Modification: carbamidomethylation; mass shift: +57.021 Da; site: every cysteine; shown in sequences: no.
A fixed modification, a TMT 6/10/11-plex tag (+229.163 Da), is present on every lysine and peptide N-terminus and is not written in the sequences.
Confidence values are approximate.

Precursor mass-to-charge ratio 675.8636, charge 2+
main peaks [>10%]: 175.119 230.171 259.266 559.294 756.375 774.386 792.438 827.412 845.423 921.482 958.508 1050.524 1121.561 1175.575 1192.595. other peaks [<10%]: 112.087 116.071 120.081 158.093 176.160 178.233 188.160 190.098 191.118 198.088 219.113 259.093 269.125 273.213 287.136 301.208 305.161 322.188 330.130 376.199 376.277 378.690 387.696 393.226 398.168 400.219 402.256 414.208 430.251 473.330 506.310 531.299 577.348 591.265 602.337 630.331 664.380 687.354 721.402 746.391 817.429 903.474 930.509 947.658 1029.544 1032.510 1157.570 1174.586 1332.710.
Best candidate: AEEAGSAIAFR (0.99)
Mods: only the fixed ones | Elemental formula: C56[13C]4H96N15[15N]O19 | Theoretical neutral mass: 1349.7142 Da | Precursor error: -1.2 ppm | Cleavages seen: 10 of 10 | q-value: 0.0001 | Protein match: Arginine-binding extracellular protein ArtP (artP, P54535) | Organism: Bacillus subtilis | Precursor neutral mass: 1349.713 Da
Ion assignments:
y1	175.12
y2	322.19
y3	393.23
y4	506.31
y5	577.35
y6	664.38
y7	721.40
y8	792.44
y9	921.48
y10	1050.52
b1	301.21
b2	430.25
b3	559.29
b4	630.33
b5	687.35
b6	774.39
b7	845.42
b8	958.51
b9	1029.54
y1-NH3	158.09
y2-NH3	305.16
y3-NH3	376.20
y9-H2O	903.47
y10-H2O	1032.51
b6-H2O	756.38
b7-H2O	827.41
a1	273.21
a2	402.26
a3	531.30
a4	602.34
a6	746.39
a7	817.43
a8	930.51
int(AF-CO)	191.12
int(AF)	219.11
int(EE)	259.09
int(AGSA)	287.14
int(EEA)	330.13
R-NH3 immonium	112.09
F immonium	120.08
tag ion	230.17

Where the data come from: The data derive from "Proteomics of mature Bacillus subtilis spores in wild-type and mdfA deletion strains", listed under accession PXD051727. This sample is of Bacillus subtilis PY79 origin. Protein cleavage by trypsin. The mass spectrometer was Orbitrap Fusion.